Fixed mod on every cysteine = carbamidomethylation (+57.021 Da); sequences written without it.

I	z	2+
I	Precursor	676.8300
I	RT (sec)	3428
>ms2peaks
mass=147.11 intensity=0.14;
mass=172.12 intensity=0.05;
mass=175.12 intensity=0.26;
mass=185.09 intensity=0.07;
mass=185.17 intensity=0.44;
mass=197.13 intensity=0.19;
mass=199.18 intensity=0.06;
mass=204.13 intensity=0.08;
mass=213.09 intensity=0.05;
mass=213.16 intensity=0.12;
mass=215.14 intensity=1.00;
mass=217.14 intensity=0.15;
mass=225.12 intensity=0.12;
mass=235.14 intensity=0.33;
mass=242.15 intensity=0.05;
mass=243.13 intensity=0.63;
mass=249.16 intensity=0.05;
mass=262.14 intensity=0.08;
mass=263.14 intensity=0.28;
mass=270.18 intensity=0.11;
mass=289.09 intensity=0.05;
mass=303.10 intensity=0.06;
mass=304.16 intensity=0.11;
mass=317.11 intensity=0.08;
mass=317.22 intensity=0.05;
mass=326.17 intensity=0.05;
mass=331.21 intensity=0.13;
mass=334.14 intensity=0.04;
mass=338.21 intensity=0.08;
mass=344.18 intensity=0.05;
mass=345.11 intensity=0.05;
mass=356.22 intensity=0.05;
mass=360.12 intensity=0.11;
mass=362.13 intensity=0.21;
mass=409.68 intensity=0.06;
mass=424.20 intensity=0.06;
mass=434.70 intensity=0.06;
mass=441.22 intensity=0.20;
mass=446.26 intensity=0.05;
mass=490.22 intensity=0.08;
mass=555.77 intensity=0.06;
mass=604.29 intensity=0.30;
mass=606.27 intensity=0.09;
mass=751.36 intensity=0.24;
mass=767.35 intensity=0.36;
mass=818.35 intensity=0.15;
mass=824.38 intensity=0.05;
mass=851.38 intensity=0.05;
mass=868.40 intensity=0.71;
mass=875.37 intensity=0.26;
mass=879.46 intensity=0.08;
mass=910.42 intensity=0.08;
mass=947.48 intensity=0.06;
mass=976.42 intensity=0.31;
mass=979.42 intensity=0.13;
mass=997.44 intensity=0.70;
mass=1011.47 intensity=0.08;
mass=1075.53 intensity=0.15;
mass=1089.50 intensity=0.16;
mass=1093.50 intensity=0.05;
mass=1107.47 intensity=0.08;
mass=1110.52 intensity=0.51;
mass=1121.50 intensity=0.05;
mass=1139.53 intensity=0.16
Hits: {"ELLETYYHER": "firm"}
Modifications: none
Precursor error: +3.4 ppm
Matched intensity: 52%
Cleavages seen: 8 of 9
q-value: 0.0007
Precursor neutral mass: 1351.645 Da
Annotation: 175.12 -> y1 | 215.14 -> a2 | 225.12 -> b2-H2O | 243.13 -> b2 | 304.16 -> y2 | 326.17 -> int(LET-H2O) | 338.21 -> b3-H2O | 344.18 -> int(LET) | 356.22 -> b3 | 424.20 -> y3-NH3 | 434.70 -> y6 2+ | 441.22 -> y3 | 490.22 -> y7-H2O 2+ | 555.77 -> y8 2+ | 604.29 -> y4 | 767.35 -> y5 | 851.38 -> y6-NH3 | 868.40 -> y6 | 979.42 -> y7-H2O | 997.44 -> y7 | 1093.50 -> y8-NH3 | 1110.52 -> y8

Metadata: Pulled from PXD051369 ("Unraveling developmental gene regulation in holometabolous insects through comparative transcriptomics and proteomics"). In terms of species, the sample is from Bombyx mori. Sample conditions: material: whole animal; time: pupa, day 3 post-pupation; stage: pupa. Digestion of the proteins employed trypsin. Peptides were fragmented with HCD and the spectra were recorded on Orbitrap Exploris 480.